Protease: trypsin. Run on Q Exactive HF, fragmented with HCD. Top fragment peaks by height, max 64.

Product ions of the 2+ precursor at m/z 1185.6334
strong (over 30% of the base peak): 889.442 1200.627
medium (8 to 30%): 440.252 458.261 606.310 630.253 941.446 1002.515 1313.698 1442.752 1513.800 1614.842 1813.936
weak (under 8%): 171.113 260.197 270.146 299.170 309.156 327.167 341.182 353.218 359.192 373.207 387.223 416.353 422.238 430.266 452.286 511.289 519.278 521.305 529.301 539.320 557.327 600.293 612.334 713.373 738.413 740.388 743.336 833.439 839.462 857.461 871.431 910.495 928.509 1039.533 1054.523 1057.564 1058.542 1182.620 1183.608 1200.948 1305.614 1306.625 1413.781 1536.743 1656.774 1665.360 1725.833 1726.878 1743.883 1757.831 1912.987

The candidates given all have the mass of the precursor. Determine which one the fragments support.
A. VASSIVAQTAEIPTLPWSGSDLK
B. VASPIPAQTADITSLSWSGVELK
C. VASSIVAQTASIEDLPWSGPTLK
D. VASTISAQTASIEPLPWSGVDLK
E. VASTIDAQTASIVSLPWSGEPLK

Final answer: A, VASSIVAQTAEIPTLPWSGSDLK. b and y ions matched to peaks: 17 for A, 2 for B, 11 for C, 3 for D and 3 for E.

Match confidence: 99%
Fragment ions: y2+ (260.197); y5+ (519.278); y6+ (606.310); y8+ (889.442); y9+ (1002.515); y11+ (1200.627); y12+ (1313.698); y13+ (1442.752); y14+ (1513.800); y15+ (1614.842); y17+ (1813.936); y18+ (1912.987); b2+ (171.113); b5+ (458.261); b6+ (557.327); b10+ (928.509); b11+ (1057.564); y8-H2O+ (871.431); y11-H2O+ (1182.620); y11-NH3+ (1183.608); y13-NH3++ (713.373); b4-H2O+ (327.167); b5-H2O+ (440.252); b6-H2O+ (539.320); b8-H2O+ (738.413); b9-H2O+ (839.462); b10-H2O+ (910.495); b11-H2O+ (1039.533); a5+ (430.266); VAQ internal (299.170); ASSI internal (359.192); SSIV internal (387.223); PWSGSD internal (630.253)